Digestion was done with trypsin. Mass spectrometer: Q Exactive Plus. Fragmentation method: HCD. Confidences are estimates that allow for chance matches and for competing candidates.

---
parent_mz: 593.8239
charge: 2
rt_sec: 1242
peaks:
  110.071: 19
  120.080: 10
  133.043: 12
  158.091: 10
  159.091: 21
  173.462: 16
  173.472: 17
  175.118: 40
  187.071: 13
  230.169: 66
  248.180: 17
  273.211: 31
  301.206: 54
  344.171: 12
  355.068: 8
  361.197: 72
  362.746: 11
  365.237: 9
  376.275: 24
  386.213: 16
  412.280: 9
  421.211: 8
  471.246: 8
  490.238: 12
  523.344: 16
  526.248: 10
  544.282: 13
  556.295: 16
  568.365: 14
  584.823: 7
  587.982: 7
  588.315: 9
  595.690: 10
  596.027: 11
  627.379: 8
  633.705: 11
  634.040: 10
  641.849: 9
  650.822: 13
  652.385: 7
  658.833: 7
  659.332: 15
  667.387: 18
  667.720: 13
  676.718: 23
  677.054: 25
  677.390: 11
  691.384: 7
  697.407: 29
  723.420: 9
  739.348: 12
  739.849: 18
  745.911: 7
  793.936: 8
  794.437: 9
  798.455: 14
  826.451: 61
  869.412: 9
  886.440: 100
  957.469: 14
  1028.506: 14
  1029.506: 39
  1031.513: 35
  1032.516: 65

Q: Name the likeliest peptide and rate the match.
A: (+229.16)-APGLEEWR [99%]

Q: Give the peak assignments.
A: 158.091 is y1-NH3, 159.091 is W immonium, 175.118 is y1, 230.169 is intact tag, 273.211 is a1, 301.206 is b1, 344.171 is y2-NH3, 361.197 is y2, 490.238 is y3, 526.248 is internal-PGLEE, 568.365 is b4, 584.823 is precursor-H2O^2, 697.407 is b5, 798.455 is a6, 826.451 is b6, 869.412 is y7-NH3, 886.440 is y7